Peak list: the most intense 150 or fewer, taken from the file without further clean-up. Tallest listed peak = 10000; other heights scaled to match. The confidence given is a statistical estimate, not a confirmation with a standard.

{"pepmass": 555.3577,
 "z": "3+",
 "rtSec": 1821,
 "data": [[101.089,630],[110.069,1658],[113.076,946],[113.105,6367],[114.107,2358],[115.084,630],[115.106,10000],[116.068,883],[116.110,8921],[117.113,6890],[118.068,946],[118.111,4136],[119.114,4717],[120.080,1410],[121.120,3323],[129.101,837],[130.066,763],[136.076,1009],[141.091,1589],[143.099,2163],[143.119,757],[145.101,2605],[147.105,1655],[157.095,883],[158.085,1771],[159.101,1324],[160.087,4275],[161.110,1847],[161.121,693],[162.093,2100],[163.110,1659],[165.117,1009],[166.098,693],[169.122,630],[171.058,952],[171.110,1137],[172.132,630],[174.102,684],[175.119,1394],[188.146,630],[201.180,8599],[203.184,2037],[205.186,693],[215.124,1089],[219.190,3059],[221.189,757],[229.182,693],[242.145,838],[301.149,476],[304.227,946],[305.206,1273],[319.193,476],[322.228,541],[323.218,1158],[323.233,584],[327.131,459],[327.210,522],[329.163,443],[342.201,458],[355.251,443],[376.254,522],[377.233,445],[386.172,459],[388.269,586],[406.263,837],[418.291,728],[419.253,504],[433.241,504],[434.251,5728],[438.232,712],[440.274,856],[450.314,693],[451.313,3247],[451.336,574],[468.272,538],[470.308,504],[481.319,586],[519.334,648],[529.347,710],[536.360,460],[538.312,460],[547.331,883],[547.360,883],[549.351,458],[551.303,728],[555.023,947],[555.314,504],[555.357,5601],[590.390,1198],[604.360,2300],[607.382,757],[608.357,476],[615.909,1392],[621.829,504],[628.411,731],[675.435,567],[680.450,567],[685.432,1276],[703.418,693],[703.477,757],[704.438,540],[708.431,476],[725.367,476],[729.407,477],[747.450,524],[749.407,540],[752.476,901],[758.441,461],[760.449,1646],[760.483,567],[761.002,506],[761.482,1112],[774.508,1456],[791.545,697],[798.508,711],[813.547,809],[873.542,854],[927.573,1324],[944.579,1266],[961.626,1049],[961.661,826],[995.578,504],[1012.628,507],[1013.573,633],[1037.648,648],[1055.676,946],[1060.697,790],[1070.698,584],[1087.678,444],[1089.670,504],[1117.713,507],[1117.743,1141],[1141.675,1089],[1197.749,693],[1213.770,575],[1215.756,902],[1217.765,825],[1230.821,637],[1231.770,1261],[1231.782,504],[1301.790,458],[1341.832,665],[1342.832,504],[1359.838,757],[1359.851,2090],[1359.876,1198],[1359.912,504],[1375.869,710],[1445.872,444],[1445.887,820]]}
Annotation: y1 +K[iTRAQ8plex] = 451.313 | y4 +ALR = 791.545 | y6 +GL = 961.661 | y6^2 = 481.319 | y7 +V = 1060.697 | y8 +G = 1117.743 | y9 +L = 1230.821 | y9^2 = 615.909 | b1 +[iTRAQ8plex]-E = 434.251 | b2 +L = 547.331 | b3 +G = 604.360 | b4 +V = 703.418 | b5 +G = 760.449 | b6 +L = 873.542 | b7 +A = 944.579 | b9 +LR = 1213.770 | b9^2 = 607.382 | y2-17 = 590.390 | y3-17 = 703.477 | y4-17 = 774.508 | b4-18 = 685.432 | a1 = 406.263 | a2 = 519.334 | a4 = 675.435 | p-18^3 = 549.351 | p^3 = 555.357 | tag reporter = 113.105 | tag reporter = 114.107 | tag reporter = 115.106 | tag reporter = 116.110 | tag reporter = 117.113 | tag reporter = 118.111 | tag reporter = 119.114 | tag reporter = 121.120
Proposed sequence: [iTRAQ8plex]-ELGVGLALRK[iTRAQ8plex]
Conf.: 99%
Modifications: an iTRAQ 8-plex tag on the N-terminus and an iTRAQ 8-plex tag on K10
Calculated mass: 1663.0606 Da
Intensity explained: 43%
Protein match: Fatty acid-binding protein 5 (Fabp5, Q05816)
Organism: Mus musculus
Neutral mass: 1663.051 Da
Stretches of unproven order: L8-R9

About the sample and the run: Biological source: Mus musculus. Experimental condition: material: cultured fibroblast cells; time: 24 h treatment; medium: DMEM with 10% fetal bovine serum; mixed in run: normal NIH-3T3 and Ras-transformed NIH-3T3 cells treated with vehicle (DMSO), geldanamycin, PU-H71 or pochoxime A. Digestion enzyme: trypsin. The spectra were recorded on TripleTOF 5600.